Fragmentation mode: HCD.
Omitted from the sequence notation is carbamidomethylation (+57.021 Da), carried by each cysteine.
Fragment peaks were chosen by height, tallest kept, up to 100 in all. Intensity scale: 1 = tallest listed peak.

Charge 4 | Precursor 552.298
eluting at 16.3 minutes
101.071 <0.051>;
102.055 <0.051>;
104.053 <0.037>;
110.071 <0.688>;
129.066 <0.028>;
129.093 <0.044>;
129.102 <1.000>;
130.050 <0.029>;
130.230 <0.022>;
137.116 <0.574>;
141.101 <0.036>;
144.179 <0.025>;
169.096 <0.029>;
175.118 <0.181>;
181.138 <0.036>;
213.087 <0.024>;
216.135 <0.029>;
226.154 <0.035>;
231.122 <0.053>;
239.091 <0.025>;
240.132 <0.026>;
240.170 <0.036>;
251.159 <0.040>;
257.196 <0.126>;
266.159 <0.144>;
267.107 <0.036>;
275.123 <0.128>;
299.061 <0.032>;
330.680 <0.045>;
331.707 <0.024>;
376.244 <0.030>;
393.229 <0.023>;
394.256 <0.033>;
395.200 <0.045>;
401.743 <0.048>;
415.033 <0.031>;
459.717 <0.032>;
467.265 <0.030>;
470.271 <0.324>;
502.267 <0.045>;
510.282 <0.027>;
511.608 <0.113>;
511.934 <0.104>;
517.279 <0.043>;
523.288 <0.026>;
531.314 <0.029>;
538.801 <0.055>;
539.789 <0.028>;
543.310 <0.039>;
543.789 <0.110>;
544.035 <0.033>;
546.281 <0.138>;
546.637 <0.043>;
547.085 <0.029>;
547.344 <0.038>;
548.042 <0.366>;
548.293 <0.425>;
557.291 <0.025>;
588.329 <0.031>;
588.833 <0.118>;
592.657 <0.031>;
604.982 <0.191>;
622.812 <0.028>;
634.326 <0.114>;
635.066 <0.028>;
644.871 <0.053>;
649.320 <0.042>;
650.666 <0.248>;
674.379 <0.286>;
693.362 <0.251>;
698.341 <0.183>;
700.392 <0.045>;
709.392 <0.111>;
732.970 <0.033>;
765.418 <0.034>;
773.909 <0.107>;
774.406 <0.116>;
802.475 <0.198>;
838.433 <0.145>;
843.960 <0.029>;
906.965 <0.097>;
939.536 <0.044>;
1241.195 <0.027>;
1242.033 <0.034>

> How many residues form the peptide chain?
The peptide is 17 residues long.

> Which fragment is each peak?
175.118 y1 | 546.281 y4 | 674.379 y5 | 802.475 y6 | 401.743 y6^2+ | 939.536 y7 | 470.271 y7^2+ | 538.801 y8^2+ | 588.329 y9^2+ | 644.871 y10^2+ | 709.392 y11^2+ | 773.909 y12^2+ | 838.433 y13^2+ | 906.965 y14^2+ | 604.982 y14^3+ | 650.666 y15^3+ | 693.362 y16^3+ | 257.196 b2 | 129.102 b2^2+ | 394.256 b3 | 531.314 b4 | 266.159 b4^2+ | 330.680 b5^2+ | 395.200 b6^2+ | 459.717 b7^2+ | 634.326 b10^2+ | 511.608 b12^3+ | 393.229 y6-NH3^2+ | 700.392 y11-H2O^2+ | 765.418 y12-NH3^2+ | 240.170 b2-NH3 | 376.244 b3-H2O | 557.291 b9-NH3^2+ | 548.042 parent-NH3^4+ | 267.107 int. HE | 275.123 int. HH | 102.055 Imm-E | 110.071 Imm-H | 548.293 parent-NH3^4+ iso1 | 774.406 y12^2+ iso1

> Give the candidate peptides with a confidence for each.
KKHHEEEIVHHKKEIER
Confidence: secure, 99%

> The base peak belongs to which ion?
What appears at m/z 129.102 is b2^2+, namely the first 2 residues (KK), charge 2+.

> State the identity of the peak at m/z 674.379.
The peak at m/z 674.379 comes from y5, that is, the last 5 residues (KEIER), charge 1+.